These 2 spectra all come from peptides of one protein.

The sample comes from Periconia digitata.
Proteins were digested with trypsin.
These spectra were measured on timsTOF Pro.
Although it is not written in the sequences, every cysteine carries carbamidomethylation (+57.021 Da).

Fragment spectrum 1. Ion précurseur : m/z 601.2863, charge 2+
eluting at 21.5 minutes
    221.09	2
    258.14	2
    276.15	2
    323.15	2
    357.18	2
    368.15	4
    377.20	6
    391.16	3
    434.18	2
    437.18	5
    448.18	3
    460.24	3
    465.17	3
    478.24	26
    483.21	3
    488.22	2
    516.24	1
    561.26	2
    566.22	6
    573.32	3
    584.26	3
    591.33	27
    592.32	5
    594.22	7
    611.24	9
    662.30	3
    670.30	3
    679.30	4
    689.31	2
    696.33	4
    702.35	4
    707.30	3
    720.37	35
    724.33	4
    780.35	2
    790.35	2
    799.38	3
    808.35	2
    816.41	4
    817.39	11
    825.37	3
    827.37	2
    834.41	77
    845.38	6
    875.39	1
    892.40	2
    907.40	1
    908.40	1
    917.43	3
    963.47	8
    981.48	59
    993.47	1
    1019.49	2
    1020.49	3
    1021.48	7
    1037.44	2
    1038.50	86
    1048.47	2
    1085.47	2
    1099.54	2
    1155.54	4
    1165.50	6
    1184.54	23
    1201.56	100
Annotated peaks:
1201.56  p
1038.50  y9
834.41  y7
981.48  y8
720.37  y6
591.33  y5
478.24  y4
817.39  y7-NH3
611.24  b5
963.47  y8-H2O
1021.48  y9-NH3
594.22  b5-NH3
377.20  y3
702.35  y6-H2O
724.33  b6
368.15  b3
696.33  a6
816.41  y7-H2O
573.32  y5-H2O
465.17  b4-NH3
825.37  b7
460.24  y4-H2O
448.18  internal GFNE
391.16  internal FNE
707.30  b6-NH3
1020.49  y9-H2O
808.35  b7-NH3
1037.44  b9-H2O
276.15  y2
221.09  b2
258.14  y2-H2O
357.18  internal NEI
908.40  b8-H2O
Assignment: YGFNEITTEK (confidence 0.99)

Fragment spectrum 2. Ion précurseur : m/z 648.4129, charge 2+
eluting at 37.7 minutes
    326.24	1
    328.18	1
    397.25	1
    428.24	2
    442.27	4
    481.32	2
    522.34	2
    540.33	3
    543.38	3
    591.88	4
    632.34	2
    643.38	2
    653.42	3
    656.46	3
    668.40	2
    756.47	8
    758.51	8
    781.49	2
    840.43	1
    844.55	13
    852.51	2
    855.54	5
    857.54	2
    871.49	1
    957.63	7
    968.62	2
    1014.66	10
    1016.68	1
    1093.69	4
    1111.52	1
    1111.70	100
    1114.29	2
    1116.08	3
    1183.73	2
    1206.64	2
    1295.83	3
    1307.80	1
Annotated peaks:
1111.70  y11
844.55  y8
1014.66  y10
957.63  y9
1093.69  y11-H2O
591.88  y12++
543.38  y5
656.46  y6
852.51  b9
Assignment: LAPGLSTIVLAIK (confidence 0.99)

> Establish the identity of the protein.
Plasma membrane ATPase (PDIGIT_LOCUS4221, A0A9W4U9B9).

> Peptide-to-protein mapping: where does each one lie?
YGFNEITTEK (108-117), LAPGLSTIVLAIK (719-731).

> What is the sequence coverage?
23/998 residues (2%).